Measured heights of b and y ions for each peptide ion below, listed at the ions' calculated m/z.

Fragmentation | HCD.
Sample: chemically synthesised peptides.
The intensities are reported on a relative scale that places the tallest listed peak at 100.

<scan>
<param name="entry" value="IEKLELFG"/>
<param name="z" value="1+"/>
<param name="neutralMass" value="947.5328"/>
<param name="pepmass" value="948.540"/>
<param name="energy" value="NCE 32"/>
<mass>243.134 371.229 484.313 613.356 706.413 726.440 873.508</mass>
<rel_int>53 58 100 89 20 60 26</rel_int>
<ann>"b2" "b3" "b4" "b5" "y6" "b6" "b7"</ann>
</scan>

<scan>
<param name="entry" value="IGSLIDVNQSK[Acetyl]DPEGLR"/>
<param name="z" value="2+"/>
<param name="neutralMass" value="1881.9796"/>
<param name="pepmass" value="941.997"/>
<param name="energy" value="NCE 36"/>
<mass>171.113 175.119 258.145 345.224 371.229 571.320 599.340 686.347 856.452 943.484 1071.543 1185.586 1284.654 1399.681 1512.765</mass>
<rel_int>8 11 19 12 7 100 2 5 5 12 5 21 11 19 6</rel_int>
<ann>"b2" "y1" "b3" "y3" "b4" "y5" "b6" "y6" "y7" "y8" "y9" "y10" "y11" "y12" "y13"</ann>
</scan>

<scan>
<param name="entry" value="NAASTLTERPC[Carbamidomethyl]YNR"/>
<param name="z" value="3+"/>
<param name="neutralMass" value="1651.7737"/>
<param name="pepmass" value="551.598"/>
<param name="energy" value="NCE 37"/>
<mass>175.119 186.087 257.124 289.162 355.158 433.208 452.225 497.730 548.254 604.796 655.320 698.836 709.309 734.354 739.838 769.873</mass>
<rel_int>29 39 14 4 5 22 2 8 33 30 31 85 39 100 4 12</rel_int>
<ann>"y1" "b2" "b3" "y2" "y5^2+" "y6^2+" "y3" "y7^2+" "y8^2+" "y9^2+" "y10^2+" "y11^2+" "y5" "y12^2+" "b13^2+" "y13^2+"</ann>
</scan>

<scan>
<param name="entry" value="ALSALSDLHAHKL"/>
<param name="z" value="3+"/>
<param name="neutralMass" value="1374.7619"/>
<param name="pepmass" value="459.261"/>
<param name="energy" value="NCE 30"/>
<mass>132.102 185.128 260.197 272.160 303.180 343.198 359.722 397.256 417.235 460.751 468.293 517.293 552.812 596.328 605.352 622.841 658.341 718.436 833.463 920.495 1033.579</mass>
<rel_int>36 53 30 22 5 3 10 19 6 39 24 64 29 100 19 9 2 14 14 43 11</rel_int>
<ann>"y1" "b2" "y2" "b3" "y5^2+" "b4" "y6^2+" "y3" "y7^2+" "y8^2+" "y4" "y9^2+" "y10^2+" "y11^2+" "y5" "b12^2+" "b7" "y6" "y7" "y8" "y9"</ann>
</scan>

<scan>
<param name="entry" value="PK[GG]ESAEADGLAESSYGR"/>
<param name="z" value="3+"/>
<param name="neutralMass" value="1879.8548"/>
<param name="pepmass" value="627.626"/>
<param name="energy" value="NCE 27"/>
<mass>175.119 232.140 314.158 340.198 378.680 385.177 395.204 414.198 441.719 469.241 471.712 482.236 500.223 556.273 556.765 569.268 592.283 627.310 656.804 698.310 700.320 756.352 769.348 827.389 882.432 939.453 942.416 999.438 1054.480 1112.522 1125.517 1183.559</mass>
<rel_int>2 5 1 2 5 2 8 6 1 3 11 15 35 2 10 51 6 19 1 67 2 24 100 10 6 8 8 63 5 9 1 2</rel_int>
<ann>"y1" "y2" "b5^2+" "b2" "b6^2+" "y7^2+" "y3" "b7^2+" "y8^2+" "b3" "b8^2+" "y4" "b9^2+" "b4" "b10^2+" "y5" "b11^2+" "b5" "b12^2+" "y6" "b13^2+" "b6" "y7" "b7" "y8" "y9" "b8" "b9" "y10" "b10" "y11" "b11"</ann>
</scan>

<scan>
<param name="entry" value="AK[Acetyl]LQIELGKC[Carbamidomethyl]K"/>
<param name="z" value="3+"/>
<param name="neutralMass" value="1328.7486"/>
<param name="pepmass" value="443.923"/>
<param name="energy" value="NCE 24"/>
<mass>147.113 242.150 246.634 303.176 307.143 355.234 363.213 367.697 424.239 435.238 483.293 488.268 492.260 544.810 596.377 605.344 629.863 725.419 734.387 847.471 975.529</mass>
<rel_int>1 41 1 6 4 8 2 2 4 2 10 11 15 100 9 17 18 5 10 14 1</rel_int>
<ann>"y1" "b2" "y4^2+" "y5^2+" "y2" "b3" "b6^2+" "y6^2+" "y7^2+" "y3" "b4" "y8^2+" "y4" "y9^2+" "b5" "y5" "y10^2+" "b6" "y6" "y7" "y8"</ann>
</scan>

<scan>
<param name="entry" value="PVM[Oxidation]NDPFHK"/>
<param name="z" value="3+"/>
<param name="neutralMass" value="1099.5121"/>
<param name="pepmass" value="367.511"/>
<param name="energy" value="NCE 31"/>
<mass>147.113 197.128 264.650 284.172 322.164 344.164 431.240 452.703 458.207 528.293 573.234 643.320 757.363 904.398</mass>
<rel_int>22 47 54 77 3 52 51 3 27 100 22 6 8 3</rel_int>
<ann>"y1" "b2" "y4^2+" "y2" "y5^2+" "b3" "y3" "y7^2+" "b4" "y4" "b5" "y5" "y6" "y7"</ann>
</scan>

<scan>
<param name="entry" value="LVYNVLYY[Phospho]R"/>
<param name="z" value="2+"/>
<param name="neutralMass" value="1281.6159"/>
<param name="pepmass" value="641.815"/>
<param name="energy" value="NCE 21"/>
<mass>175.119 213.160 376.223 418.149 490.266 535.739 581.212 585.273 589.334 694.296 702.419 793.364 865.482 907.407 1070.471 1169.539</mass>
<rel_int>3 45 12 12 16 72 45 7 37 100 11 24 4 32 79 3</rel_int>
<ann>"y1" "b2" "b3" "y2" "b4" "y7^2+" "y3" "y8^2+" "b5" "y4" "b6" "y5" "b7" "y6" "y7" "y8"</ann>
</scan>

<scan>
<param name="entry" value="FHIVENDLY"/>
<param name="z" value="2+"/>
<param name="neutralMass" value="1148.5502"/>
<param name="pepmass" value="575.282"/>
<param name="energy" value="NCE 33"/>
<mass>182.081 285.135 295.165 370.690 398.219 428.203 497.287 626.330 740.373 855.400 968.484</mass>
<rel_int>72 45 9 3 58 7 26 23 14 100 13</rel_int>
<ann>"y1" "b2" "y2" "b6^2+" "b3" "b7^2+" "b4" "b5" "b6" "b7" "b8"</ann>
</scan>

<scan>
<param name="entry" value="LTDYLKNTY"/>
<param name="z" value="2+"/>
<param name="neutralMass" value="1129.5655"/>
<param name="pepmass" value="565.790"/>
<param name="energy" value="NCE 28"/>
<mass>182.081 215.139 283.129 330.166 397.172 401.211 493.229 509.248 525.267 606.313 638.351 734.408 801.414 848.451 916.441 949.499 1017.489</mass>
<rel_int>51 64 13 26 5 2 16 5 45 5 41 2 35 12 100 27 46</rel_int>
<ann>"y1" "b2" "y2" "b3" "y3" "y6^2+" "b4" "y8^2+" "y4" "b5" "y5" "b6" "y6" "b7" "y7" "b8" "y8"</ann>
</scan>

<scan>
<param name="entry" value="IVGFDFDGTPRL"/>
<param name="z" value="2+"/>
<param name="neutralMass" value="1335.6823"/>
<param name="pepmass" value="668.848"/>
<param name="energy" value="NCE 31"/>
<mass>213.160 270.181 385.256 486.303 532.277 543.325 612.306 658.352 805.420 920.447 1067.516 1124.537 1223.605</mass>
<rel_int>25 13 10 2 2 34 2 17 30 36 11 100 11</rel_int>
<ann>"b2" "b3" "y3" "y4" "b5" "y5" "y11^2+" "y6" "y7" "y8" "y9" "y10" "y11"</ann>
</scan>

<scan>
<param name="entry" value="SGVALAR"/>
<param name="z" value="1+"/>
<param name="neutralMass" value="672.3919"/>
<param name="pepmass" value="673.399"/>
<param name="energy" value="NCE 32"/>
<mass>175.119 244.129 246.156 315.166 359.240 428.250 430.277 499.287</mass>
<rel_int>100 47 10 85 7 40 4 14</rel_int>
<ann>"y1" "b3" "y2" "b4" "y3" "b5" "y4" "b6"</ann>
</scan>

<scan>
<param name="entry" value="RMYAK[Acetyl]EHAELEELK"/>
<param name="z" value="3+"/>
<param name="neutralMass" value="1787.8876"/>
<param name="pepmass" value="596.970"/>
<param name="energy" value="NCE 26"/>
<mass>147.113 260.197 389.239 479.732 484.756 515.250 579.772 631.366 636.314 692.355 700.835 760.409 765.356 816.901 821.397 821.898 831.446 958.456 968.505 1029.493 1158.536</mass>
<rel_int>12 28 3 19 8 12 19 3 15 5 34 7 100 3 8 13 15 1 3 1 1</rel_int>
<ann>"y1" "y2" "y3" "b7^2+" "y8^2+" "b8^2+" "b9^2+" "y5" "b10^2+" "b5" "b11^2+" "y6" "b12^2+" "y13^2+" "b6" "b13^2+" "y7" "b7" "y8" "b8" "b9"</ann>
</scan>